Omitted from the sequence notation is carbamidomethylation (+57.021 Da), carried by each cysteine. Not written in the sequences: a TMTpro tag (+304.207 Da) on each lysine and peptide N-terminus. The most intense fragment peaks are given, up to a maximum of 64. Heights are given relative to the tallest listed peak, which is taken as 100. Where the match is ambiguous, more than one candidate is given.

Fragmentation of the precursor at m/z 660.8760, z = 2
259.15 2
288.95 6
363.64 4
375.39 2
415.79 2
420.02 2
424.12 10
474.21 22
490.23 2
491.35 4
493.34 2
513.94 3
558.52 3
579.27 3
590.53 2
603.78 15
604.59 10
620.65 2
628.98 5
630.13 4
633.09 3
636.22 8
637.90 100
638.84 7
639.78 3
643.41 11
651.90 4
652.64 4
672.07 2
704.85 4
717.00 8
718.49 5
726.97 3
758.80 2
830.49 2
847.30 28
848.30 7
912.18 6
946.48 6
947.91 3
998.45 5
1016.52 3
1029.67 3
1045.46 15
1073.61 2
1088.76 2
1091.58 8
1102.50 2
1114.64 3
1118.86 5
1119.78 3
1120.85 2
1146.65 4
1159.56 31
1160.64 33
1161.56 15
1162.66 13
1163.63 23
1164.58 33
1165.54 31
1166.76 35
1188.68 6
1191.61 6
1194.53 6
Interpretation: S[Formyl]AINEVVTR 90%
Error: +0.4 ppm; Explained intensity: 16%; Bonds covered: 7 of 8; Precursor neutral mass: 1319.737 Da
Assignments: 474.21 -> y4, 420.02 -> b1, 491.35 -> b2, 718.49 -> b4, 847.30 -> b5, 946.48 -> b6, 1045.46 -> b7, 1146.65 -> b8, 259.15 -> y2-NH3, 848.30 -> b5 isotope

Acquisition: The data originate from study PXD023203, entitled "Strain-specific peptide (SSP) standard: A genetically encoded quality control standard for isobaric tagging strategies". Source organism: Mus musculus. Enzyme: trypsin. The mass spectrometer used was Orbitrap Eclipse, with CID as the fragmentation method. Expect fragment mass errors of up to 0.5 m/z.